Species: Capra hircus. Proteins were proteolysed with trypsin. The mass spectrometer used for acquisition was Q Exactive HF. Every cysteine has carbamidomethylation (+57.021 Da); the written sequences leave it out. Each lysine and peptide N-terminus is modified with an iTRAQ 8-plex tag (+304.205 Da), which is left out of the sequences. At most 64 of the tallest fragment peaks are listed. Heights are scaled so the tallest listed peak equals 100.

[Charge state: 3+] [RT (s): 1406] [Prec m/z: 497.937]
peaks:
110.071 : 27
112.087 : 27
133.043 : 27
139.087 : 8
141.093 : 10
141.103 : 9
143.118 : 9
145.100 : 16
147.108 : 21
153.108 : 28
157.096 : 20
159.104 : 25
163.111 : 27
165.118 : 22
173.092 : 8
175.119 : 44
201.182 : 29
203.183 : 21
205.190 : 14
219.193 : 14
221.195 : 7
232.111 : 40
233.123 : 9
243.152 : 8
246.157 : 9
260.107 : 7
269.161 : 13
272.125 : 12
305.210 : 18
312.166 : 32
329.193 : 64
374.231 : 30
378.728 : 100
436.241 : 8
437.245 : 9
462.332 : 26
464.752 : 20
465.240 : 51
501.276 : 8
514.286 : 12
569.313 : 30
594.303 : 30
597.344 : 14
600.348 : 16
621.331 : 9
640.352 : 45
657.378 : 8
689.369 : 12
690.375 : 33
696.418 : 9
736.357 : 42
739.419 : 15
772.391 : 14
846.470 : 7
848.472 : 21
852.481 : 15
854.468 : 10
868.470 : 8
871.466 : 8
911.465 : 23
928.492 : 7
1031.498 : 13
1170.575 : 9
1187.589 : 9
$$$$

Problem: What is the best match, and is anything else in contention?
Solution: CVGDVATRPGR
Match probability: 0.99

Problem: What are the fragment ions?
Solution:
112.087: Imm-R-17
133.043: Imm-C(cam)
157.096: internal VG
173.092: internal AT
175.119: y1
243.152: y4^2+
272.125: internal VGD
312.166: y3-17
329.193: y3
378.728: y7^2+
436.241: y8^2+
437.245: a1
464.752: y9^2+
465.240: b1
514.286: y10^2+
569.313: y5-17
621.331: b3
640.352: y6-17
657.378: y6
736.357: b4
739.419: y7-17
871.466: y8
911.465: y9-17
928.492: y9

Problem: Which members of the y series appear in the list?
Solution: y1, y3, y4, y6, y7, y8, y9 and y10.

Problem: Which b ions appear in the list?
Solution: b1, b3 and b4.

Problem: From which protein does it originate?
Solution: procollagen-proline 3-dioxygenase (P3H3, A0A452DMK5), residues 289 to 299 (shared; other genes: 5).

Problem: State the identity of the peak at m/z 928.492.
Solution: The ion observed at m/z 928.492 is y9. It represents the last 9 residues (GDVATRPGR), charge 1+.